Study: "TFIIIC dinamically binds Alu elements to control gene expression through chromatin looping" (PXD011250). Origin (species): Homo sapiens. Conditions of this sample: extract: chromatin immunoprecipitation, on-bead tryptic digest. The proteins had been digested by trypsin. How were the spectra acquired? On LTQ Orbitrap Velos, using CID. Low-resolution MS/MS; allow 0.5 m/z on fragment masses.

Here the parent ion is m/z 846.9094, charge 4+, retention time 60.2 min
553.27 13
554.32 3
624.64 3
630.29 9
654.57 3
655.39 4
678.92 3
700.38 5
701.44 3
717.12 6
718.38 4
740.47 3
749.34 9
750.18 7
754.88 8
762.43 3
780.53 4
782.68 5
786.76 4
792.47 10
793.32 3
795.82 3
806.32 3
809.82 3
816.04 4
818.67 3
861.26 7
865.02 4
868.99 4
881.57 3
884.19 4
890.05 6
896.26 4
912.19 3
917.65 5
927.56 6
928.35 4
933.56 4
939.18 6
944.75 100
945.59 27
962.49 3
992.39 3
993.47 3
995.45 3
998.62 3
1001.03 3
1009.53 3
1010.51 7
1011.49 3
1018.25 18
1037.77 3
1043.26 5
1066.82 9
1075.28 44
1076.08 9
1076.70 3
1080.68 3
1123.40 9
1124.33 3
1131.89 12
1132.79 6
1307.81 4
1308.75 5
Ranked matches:
  EQQNAFYEILNM(+15.99)PNLNEEQRN(+0.98)GFIQSLK - likely
  EQQNAFYEILNM(+15.99)PNLN(+0.98)EEQRNGFIQSLK - long shot
  EQQNAFYEILNM(+15.99)PN(+0.98)LNEEQRNGFIQSLK - long shot
The doubt is over which residue is modified.
From protein: Immunoglobulin G-binding protein A (spa, P38507) | Residues: 161-188 | Protein's organism: Staphylococcus aureus
Peak annotations (best match): 792.47 = y7, 944.75 = y16++, 630.29 = y16+++, 1018.25 = y17++, 1075.28 = y18++, 1131.89 = y19++, 1010.51 = b8, 1123.40 = b9, 1066.82 = y18-NH3++, 553.27 = b5-H2O, 749.34 = b12++ or y19-NH3+++, 793.32 = y7 M+1, 1011.49 = b8 M+1, 1124.33 = b9 M+1